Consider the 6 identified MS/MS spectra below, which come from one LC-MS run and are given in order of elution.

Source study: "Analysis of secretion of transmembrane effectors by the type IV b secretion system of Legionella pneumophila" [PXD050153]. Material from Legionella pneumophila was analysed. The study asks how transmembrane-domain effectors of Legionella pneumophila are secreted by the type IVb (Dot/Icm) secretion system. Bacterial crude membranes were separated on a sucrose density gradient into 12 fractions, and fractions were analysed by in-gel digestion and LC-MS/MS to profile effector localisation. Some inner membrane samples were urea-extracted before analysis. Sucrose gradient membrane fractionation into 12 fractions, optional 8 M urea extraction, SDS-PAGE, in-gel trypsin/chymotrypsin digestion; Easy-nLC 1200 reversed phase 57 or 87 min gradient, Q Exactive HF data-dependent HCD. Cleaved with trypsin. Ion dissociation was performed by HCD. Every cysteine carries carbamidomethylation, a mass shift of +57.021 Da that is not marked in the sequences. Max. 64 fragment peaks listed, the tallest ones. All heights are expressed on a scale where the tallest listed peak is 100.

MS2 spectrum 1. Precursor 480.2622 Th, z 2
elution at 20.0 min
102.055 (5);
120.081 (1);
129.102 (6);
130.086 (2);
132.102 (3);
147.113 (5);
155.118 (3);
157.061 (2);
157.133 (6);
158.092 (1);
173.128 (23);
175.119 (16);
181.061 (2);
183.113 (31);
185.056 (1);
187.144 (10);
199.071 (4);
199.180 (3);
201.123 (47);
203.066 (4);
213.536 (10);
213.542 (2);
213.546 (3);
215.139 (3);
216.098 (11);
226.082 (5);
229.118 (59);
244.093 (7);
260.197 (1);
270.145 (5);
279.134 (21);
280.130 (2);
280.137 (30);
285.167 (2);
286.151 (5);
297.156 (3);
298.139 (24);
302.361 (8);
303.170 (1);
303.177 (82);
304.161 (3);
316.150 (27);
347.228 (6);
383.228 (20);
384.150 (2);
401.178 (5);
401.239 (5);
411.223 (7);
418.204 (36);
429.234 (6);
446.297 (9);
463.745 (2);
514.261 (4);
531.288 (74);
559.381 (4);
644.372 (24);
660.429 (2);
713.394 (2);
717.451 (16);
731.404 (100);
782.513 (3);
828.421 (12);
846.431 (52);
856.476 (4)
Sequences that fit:
- LDSLIN(deam)QR - 0.95
Mods: deamidation on N6 | Precursor error: +1.5 ppm | Backbone bonds with an ion: 7 of 7
Ion assignments: y6+ 731.404, y2+ 303.177, y4+ 531.288, b2+ 229.118, y7+ 846.431, a2+ 201.123, y3+ 418.204, b3+ 316.150, y5+ 644.372, b3-H2O+ 298.139, y1+ 175.119, y7-H2O+ 828.421, int N(deam)Q-CO 216.098, b4-H2O+ 411.223, int N(deam)Q 244.093, b4+ 429.234, y2-NH3+ 286.151, y3-NH3+ 401.178, a4+ 401.239, int DS 203.066, y4-NH3+ 514.261, y6-H2O+ 713.394, y2-H2O+ 285.167, y1-NH3+ 158.092, int DS-H2O 185.056

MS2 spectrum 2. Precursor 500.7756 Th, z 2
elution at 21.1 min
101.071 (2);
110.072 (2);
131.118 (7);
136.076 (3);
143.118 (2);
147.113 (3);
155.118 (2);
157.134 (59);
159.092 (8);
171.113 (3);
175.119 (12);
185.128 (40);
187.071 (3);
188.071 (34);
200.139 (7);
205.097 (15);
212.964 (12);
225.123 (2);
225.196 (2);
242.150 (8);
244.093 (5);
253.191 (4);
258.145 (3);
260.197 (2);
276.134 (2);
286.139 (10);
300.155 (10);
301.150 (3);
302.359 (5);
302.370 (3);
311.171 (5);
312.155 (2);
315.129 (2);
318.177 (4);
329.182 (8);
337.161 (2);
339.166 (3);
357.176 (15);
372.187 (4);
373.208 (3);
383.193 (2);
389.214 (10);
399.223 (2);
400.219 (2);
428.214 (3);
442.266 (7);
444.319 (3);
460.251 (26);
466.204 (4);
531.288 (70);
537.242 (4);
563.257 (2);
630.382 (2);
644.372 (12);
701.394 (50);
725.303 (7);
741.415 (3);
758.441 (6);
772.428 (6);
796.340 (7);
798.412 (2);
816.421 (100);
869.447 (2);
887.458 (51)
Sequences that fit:
- IADGLAAAE(me)R - 0.90
Mods: methylation on E9 | Precursor error: +1.7 ppm | Backbone bonds with an ion: 9 of 9
Ion assignments: y8+ 816.421, y5+ 531.288, a2+ 157.134, y9+ 887.458, y7+ 701.394, b2+ 185.128, y4+ 460.251, b4+ 357.176, y6+ 644.372, y1+ 175.119, b3+ 300.155, y3+ 389.214, int DGL 286.139, a4+ 329.182, int GLA 242.150, int ADG 244.093, y2+ 318.177, y3-NH3+ 372.187, int GL 171.113, int AD 187.071, y2-NH3+ 301.150, b4-H2O+ 339.166, y9-H2O+ 869.447, int GL-CO 143.118, y8-H2O+ 798.412

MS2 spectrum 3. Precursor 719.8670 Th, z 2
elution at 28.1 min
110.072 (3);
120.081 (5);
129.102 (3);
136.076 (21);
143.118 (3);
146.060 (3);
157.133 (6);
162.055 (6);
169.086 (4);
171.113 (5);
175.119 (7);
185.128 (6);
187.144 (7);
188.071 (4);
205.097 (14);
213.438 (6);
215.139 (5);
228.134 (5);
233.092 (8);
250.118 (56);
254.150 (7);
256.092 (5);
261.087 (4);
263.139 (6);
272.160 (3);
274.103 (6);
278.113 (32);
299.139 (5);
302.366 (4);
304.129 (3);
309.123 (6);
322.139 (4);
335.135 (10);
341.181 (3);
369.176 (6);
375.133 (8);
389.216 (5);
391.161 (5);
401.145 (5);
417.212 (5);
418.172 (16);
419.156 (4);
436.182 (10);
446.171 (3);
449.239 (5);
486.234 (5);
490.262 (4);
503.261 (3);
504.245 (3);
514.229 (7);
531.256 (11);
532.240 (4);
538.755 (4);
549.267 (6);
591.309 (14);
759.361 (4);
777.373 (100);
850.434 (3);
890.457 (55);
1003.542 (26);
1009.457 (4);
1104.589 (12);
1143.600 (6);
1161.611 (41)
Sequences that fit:
- NYGTLIGETTAE(me)R - 0.90
Mods: methylation on E12 | Precursor error: +6.6 ppm | Backbone bonds with an ion: 9 of 12
Ion assignments: y7+ 777.373, a2+ 250.118, y8+ 890.457, y11+ 1161.611, b2+ 278.113, y9+ 1003.542, Imm-Y 136.076, b4-H2O+ 418.172, y5+ 591.309, y10+ 1104.589, b5-H2O+ 531.256, b4+ 436.182, b3+ 335.135, y1+ 175.119, int GTL-H2O 254.150, int TL-CO 187.144, y11-H2O+ 1143.600, b5+ 549.267, y3+ 389.216, int TL 215.139, int IG 171.113, b2-NH3+ 261.087, y4+ 490.262, b4-NH3+ 419.156, y7-H2O+ 759.361, int YGT 322.139, b5-NH3+ 532.240, int GTL 272.160, int YGT-H2O 304.129, int IG-CO 143.118

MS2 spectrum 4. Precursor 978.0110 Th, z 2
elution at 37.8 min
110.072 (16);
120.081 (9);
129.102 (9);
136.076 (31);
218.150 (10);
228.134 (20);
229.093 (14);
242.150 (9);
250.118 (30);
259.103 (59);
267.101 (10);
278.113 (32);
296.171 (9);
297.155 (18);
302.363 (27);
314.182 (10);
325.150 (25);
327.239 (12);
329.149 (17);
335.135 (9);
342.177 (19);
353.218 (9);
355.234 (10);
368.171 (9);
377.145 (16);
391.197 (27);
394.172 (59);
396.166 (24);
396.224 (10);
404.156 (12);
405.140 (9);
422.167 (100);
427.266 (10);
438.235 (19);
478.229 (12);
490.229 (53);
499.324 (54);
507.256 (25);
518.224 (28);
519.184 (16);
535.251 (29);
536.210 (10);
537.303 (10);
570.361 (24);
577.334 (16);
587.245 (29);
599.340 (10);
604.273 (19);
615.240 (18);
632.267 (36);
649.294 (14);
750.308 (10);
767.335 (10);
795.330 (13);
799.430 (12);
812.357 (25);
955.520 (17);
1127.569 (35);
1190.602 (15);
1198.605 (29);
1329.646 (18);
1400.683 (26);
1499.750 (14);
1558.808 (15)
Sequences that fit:
- GNGLIVAMAGDGVNDAPALAK selected as M+1 - 0.98
Mods: none | Backbone bonds with an ion: 12 of 20
Ion assignments: y5+ 499.324, y12+ 1127.569, y13+ 1198.605, y15+ 1400.683, b4-NH3+ 325.150, y6+ 570.361, b4+ 342.177, b5-NH3+ 438.235, y14+ 1329.646, y10+ 955.520, b3+ 229.093, y16+ 1499.750, y8+ 799.430, a4+ 314.182, y2+ 218.150, b6-NH3+ 537.303, int APAL 353.218, y1-H2O+ 129.102

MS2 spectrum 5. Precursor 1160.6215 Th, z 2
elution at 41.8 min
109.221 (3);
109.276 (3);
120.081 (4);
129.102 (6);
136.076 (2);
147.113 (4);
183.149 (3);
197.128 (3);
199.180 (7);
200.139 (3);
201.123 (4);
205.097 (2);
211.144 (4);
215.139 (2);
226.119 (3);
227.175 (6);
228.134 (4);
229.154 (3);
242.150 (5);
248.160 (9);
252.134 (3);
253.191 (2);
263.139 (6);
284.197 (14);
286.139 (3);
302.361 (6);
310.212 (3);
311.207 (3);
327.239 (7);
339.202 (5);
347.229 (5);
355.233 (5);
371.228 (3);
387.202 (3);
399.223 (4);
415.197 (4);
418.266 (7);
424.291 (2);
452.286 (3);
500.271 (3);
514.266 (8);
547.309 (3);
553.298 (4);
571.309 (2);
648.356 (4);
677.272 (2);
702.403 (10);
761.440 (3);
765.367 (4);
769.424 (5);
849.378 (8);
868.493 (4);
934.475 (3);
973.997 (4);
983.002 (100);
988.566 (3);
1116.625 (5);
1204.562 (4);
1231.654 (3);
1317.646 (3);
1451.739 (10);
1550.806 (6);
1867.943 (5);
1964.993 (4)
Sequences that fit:
- LIGAPPGYVGYDQGGLLTEAVTK selected as M+1 - 0.99
Mods: none | Backbone bonds with an ion: 16 of 22
Ion assignments: y19++ 983.002, b3+ 284.197, y14+ 1451.739, y2+ 248.160, int PPGYV 514.266, a2+ 199.180, y4+ 418.266, a4+ 327.239, y1-H2O+ 129.102, int YV 263.139, b2+ 227.175, y15+ 1550.806, int IGA 242.150, y18+ 1867.943, y3+ 347.229, y11+ 1116.625, b4+ 355.233, b8+ 769.424, int IGAP 339.202, int PPGY 415.197, y1+ 147.113, y6+ 648.356, y19-H2O++ 973.997, b9+ 868.493, y19+ 1964.993, int GGL 228.134, int VT 201.123, y18++ 934.475, y7+ 761.440, b5+ 452.286, y5+ 547.309, int GAP 226.119, y12+ 1231.654, int LT-H2O 197.128, y10+ 988.566, int PPG 252.134, Imm-Y 136.076, int LT 215.139, a5+ 424.291

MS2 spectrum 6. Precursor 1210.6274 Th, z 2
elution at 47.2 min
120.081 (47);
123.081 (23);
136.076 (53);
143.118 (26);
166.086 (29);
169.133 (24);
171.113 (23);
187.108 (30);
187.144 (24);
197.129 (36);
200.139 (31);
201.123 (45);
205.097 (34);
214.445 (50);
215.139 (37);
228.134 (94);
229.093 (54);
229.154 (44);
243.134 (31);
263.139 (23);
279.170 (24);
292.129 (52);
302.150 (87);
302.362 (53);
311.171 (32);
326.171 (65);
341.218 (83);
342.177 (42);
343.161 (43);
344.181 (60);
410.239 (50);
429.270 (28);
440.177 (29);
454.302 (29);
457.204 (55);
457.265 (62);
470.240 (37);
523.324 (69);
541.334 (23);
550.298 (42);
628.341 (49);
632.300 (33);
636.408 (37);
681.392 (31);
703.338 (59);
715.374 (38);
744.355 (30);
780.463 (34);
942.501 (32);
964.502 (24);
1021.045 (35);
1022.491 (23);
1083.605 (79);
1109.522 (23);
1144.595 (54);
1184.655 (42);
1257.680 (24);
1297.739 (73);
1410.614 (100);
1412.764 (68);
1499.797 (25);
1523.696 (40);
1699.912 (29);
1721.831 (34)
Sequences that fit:
- GLASALSVVVLGDESGYVANENQK - 0.90
Mods: none | Precursor error: +7.1 ppm | Backbone bonds with an ion: 8 of 23
Ion assignments: y13+ 1410.614, y6+ 703.338, Imm-Y 136.076, y14+ 1523.696, b9-H2O+ 780.463, y16+ 1721.831, y5+ 632.300, b4-H2O+ 311.171, b8-H2O+ 681.392, a2+ 143.118, b2+ 171.113, y9+ 1022.491, y10+ 1109.522